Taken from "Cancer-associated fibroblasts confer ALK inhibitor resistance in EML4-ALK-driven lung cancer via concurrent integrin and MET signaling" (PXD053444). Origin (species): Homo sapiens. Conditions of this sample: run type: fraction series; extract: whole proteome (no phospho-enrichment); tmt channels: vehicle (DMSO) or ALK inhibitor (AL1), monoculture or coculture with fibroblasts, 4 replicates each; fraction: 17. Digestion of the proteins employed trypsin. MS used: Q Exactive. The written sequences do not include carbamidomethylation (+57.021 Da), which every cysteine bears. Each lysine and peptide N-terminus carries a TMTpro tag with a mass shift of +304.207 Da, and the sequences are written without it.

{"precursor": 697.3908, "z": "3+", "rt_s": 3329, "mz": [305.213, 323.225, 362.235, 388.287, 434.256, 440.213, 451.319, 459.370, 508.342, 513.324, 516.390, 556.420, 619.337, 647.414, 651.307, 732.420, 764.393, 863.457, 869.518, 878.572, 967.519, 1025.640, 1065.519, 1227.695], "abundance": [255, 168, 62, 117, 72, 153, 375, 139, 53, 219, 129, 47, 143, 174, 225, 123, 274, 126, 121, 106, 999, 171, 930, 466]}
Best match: GECIVSDFTIGRK
Confidence: 99%
Theoretical neutral mass: 2089.1487 Da
Precursor mass error: +0.9 ppm
Bond coverage: 7 of 12
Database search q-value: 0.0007
Protein match: Nuclear pore complex protein Nup98-Nup96 (NUP98, P52948)
Residues: 758-770
Protein's organism: Homo sapiens
Ion assignments:
* 1065.52 = b7
* 1227.70 = y8
* 451.32 = y1
* 764.39 = b4
* 305.21 = tag ion
* 651.31 = b3
* 513.32 = y6^2+
* 647.41 = y3-17
* 1025.64 = y6
* 863.46 = b5
* 878.57 = y5
* 362.24 = b1